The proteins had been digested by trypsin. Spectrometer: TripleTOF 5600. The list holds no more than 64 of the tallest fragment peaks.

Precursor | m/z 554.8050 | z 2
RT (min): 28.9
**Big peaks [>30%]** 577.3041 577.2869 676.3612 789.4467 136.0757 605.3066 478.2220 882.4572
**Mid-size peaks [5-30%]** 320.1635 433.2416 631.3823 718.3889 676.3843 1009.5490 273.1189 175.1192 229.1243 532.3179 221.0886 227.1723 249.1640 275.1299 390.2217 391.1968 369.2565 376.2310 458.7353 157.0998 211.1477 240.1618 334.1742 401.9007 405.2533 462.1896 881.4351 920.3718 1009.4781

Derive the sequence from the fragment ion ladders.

Given a precursor m/z of 554.8050 and a charge of 2+, the neutral mass equals 1107.595 Da.

Reading the y ions from the C-terminus, with water plus a proton (19.018) as the start:
y1 175.1192: +156.1014 = R
y3 391.1968: +216.0776 = a gap that may be C + L/I, or D + T, or E + S (this step gives no order)
y4 478.2220: +87.0252 = S
y5 577.2869: +99.0649 = V
y6 676.3612: +99.0743 = V
y7 789.4467: +113.0855 = L/I
y9 1009.5490: +220.1023 = a gap that may be G + Y (this step gives no order)
Between the last y ion and the whole peptide (MH+): 99.05 = V

The b series goes from the N-terminus, and its starting value is a proton (1.007):
b(n) 157.0998: +156.0925 = a gap that may be R, or G + V (this step gives no order)
b(n) 320.1635: +163.0637 = Y
b(n) 433.2416: +113.0781 = L/I
b(n) 532.3179: +99.0763 = V
b(n) 631.3823: +99.0644 = V

The complement of y 1009.5490 lies 57.04 from b 157.0998: G

The steps fix VGYLVVS(216.0776 Da)R, where a mass stands for residues that they leave open. I and L are not distinguished.

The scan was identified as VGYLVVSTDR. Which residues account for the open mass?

The gap of 216.0776 is TD, calculated 216.075.
Whole peptide: calculated 1107.592 Da, measured 1107.595.

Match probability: 99%
Fragment matches: 175.1192 (y1), 391.1968 (y3), 478.2220 (y4), 577.2869 (y5), 676.3612 (y6), 789.4467 (y7), 1009.5490 (y9), 157.0998 (b2), 320.1635 (b3), 433.2416 (b4), 532.3179 (b5), 631.3823 (b6), 273.1189 (y2-NH3), 405.2533 (a4), 334.1742 (internal GYL), 136.0757 (immonium Y)